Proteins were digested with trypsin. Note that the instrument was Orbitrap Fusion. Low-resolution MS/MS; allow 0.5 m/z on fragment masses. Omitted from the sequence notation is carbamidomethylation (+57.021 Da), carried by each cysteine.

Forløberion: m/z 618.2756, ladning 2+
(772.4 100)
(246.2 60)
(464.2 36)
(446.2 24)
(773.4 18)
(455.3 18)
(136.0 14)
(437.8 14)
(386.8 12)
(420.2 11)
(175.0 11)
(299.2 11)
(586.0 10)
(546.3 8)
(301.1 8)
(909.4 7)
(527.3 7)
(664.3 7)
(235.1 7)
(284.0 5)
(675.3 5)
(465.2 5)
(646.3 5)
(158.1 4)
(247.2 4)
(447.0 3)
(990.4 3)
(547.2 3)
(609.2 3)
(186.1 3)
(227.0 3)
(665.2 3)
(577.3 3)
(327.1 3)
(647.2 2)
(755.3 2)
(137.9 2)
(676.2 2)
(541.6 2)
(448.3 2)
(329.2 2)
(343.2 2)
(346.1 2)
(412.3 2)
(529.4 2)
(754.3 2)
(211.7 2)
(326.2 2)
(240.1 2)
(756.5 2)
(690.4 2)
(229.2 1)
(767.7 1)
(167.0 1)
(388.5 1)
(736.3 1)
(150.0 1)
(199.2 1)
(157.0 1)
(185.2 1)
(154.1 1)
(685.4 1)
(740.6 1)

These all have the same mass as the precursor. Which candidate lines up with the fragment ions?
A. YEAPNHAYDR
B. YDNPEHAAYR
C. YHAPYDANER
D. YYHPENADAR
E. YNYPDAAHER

YYHPENADAR, listed as D. Matched ions (b and y): 2 for A, 2 for B, 3 for C, 14 for D and 1 for E.

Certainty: 0.99
Identified fragments:
m/z 158.1: y1-NH3
m/z 175.0: y1
m/z 246.2: y2
m/z 299.2: a2
m/z 327.1: b2
m/z 386.8: y7^2
m/z 446.2: b3-H2O
m/z 455.3: y8^2
m/z 464.2: b3
m/z 465.2: b3 M+1
m/z 546.3: y5
m/z 547.2: y5 M+1
m/z 609.2: p-H2O^2
m/z 675.3: y6
m/z 676.2: y6 M+1
m/z 755.3: y7-NH3
m/z 772.4: y7
m/z 773.4: y7 M+1
m/z 909.4: y8
m/z 990.4: b8